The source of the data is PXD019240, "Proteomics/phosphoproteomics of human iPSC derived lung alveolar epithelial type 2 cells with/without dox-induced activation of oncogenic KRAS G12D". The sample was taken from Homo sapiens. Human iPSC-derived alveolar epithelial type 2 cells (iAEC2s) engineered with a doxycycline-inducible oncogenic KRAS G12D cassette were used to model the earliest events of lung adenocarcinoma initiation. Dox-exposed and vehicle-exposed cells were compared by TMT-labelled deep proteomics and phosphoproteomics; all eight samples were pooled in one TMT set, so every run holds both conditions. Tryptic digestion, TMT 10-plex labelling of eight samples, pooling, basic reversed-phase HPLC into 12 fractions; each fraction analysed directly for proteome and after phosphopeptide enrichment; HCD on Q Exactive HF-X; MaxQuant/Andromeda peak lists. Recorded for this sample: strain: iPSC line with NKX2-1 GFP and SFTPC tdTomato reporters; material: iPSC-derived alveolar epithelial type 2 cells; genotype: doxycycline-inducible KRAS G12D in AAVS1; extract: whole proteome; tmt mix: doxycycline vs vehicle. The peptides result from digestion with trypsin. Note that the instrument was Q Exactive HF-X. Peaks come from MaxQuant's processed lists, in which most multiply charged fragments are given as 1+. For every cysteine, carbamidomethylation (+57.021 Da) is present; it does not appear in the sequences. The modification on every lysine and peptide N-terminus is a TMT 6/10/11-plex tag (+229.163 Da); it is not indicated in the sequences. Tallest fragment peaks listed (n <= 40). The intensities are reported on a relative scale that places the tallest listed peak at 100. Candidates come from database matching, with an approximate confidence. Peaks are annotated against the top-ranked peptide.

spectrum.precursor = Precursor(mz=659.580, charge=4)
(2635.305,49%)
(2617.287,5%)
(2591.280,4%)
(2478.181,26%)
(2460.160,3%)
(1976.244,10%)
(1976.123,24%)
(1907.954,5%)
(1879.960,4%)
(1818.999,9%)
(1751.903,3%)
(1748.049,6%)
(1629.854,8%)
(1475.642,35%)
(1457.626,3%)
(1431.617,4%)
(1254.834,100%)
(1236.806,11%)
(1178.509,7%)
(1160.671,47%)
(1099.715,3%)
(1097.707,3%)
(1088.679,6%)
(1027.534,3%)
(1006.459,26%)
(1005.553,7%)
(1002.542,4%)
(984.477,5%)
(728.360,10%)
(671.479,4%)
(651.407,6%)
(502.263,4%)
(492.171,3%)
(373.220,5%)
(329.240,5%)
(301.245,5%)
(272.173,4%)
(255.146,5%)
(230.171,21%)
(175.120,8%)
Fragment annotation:
y1 +R	175.120
y2 +P	272.173
y3 +T	373.220
y4 +E	502.263
y6 +PE	728.360
y9 +GAQ	984.477
y11 +GD(na)	1178.509
y14 +PAE	1475.642
b1 +V	329.240
b7	1160.671
b15	1907.954
y2-NH3	255.146
y14-H2O	1457.626
a1	301.245
a15	1879.960
precursor	2635.305
int(PAEGD(na))	492.171
cleaved tag	230.171
Proposed peptide: VSQGSKDPAEGDGAQPEETPR, carrying a sodium ion in place of a proton (+21.982 Da) at an undetermined site 0.40
Neutral mass: 2634.291 Da